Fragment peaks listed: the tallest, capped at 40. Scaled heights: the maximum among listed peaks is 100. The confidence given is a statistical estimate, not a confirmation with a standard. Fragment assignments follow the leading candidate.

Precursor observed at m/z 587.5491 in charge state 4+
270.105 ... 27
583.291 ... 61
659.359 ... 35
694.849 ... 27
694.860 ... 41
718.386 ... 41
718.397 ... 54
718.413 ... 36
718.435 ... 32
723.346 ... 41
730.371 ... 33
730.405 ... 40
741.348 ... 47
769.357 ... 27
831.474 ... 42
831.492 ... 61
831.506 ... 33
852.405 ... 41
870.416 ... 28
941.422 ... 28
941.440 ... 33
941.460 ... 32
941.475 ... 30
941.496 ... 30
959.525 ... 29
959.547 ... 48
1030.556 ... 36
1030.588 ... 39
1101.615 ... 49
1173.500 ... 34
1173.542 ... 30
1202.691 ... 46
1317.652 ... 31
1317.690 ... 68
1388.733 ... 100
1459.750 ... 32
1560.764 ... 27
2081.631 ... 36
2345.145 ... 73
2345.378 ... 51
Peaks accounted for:
- 583.291: parent-NH3 4+
- 659.359: y11 2+
- 694.860: y12 2+
- 718.397: y5
- 769.357: b6-H2O
- 831.492: y6
- 870.416: b7-H2O
- 941.440: b8-H2O
- 959.547: y7
- 1030.588: y8
- 1101.615: y9
- 1317.690: y11
- 1388.733: y12
- 1459.750: y13
Suggested sequence: EDLRSWTAADTAAQITQRKW 90%
Precursor error: -1.9 ppm
Matched intensity: 41%
Backbone bonds with an ion: 8 of 19
From protein: HLA class I histocompatibility antigen, B alpha chain (HLA-B, P01889)
Species: Homo sapiens
Measured neutral mass: 2346.167 Da
Residues whose order the peaks leave open: E1-T7, D10-T11, T16-W20

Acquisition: Source species: Homo sapiens. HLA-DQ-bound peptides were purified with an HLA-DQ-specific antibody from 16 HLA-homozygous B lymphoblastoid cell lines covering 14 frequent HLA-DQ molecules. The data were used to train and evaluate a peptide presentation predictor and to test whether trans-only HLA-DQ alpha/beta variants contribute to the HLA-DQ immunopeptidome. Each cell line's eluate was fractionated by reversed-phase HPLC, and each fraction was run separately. Experimental condition: run type: fraction series; strain: IHW09052; material: HLA-homozygous B lymphoblastoid cells; medium: RPMI with 15% fetal bovine serum and sodium pyruvate; extract: HLA-DQ-bound peptides (SPVL3 antibody affinity eluate); fraction: RP-HPLC fraction 22. Keep in mind that nobody digested this sample with a protease before measuring it. MS used: TripleTOF 5600.